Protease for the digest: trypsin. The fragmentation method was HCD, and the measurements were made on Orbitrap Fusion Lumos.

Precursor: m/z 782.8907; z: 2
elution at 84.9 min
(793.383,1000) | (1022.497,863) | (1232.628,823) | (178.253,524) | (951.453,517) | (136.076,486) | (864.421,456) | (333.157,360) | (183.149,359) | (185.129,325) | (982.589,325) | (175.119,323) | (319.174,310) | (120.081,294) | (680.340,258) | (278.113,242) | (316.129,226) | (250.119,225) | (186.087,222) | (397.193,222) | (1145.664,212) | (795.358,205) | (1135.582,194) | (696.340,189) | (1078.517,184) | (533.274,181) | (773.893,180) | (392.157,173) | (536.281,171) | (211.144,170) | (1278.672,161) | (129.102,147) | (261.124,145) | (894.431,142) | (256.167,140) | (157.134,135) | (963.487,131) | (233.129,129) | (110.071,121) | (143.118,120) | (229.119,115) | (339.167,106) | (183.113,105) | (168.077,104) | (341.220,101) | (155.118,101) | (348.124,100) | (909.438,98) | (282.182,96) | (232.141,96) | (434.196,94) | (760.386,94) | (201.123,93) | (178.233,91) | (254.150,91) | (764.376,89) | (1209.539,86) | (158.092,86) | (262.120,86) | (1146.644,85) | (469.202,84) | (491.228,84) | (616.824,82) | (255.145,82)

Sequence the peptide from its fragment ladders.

Precursor (2+) at m/z 782.8907: neutral mass 1563.767 Da.

y ladder, read from the C-terminal end, beginning with water plus a proton (19.018):
y1 175.119: +156.101 = R
y2 232.141: +57.022 = G
y 680.340: +448.199 = a gap (residues unknown)
y 795.358: +115.018 = D
y 894.431: +99.073 = V
y 951.453: +57.022 = G
y 1022.497: +71.044 = A
y 1135.582: +113.085 = L/I
y 1232.628: +97.046 = P
What is left from the last y ion to MH+: 332.15 = a gap (residues unknown)

Starting from a proton (1.007), the b series reads from the N-terminus:
b2 186.087: +185.080 = a gap that fits A + N, or G + Q (order open)
b3 333.157: +147.070 = F

Partial sequence: [gap 185.080]FPLAGVD[gap 448.199]GR. Leu and Ile weigh the same, so both are written L.

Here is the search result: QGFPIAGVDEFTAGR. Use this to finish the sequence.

185.080 = QG (calculated 185.080)
448.199 = EFTA (calculated 448.196)
Peptide mass: 1563.768 Da (calculated).

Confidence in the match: 99%
Annotated peaks: y1 +R = 175.119; y2 +G = 232.141; y6 = 680.340; y7 +D = 795.358; y8 +V = 894.431; y9 +G = 951.453; y10 +A = 1022.497; y11 +I = 1135.582; y12 +P = 1232.628; y12^2 = 616.824; b2 +QG = 186.087; b3 +F = 333.157; b2-H2O = 168.077; b3-NH3 = 316.129; a2 = 158.092; p-H2O^2 = 773.893; int. PIA = 282.182; int. IAGV = 341.220; imm. F = 120.081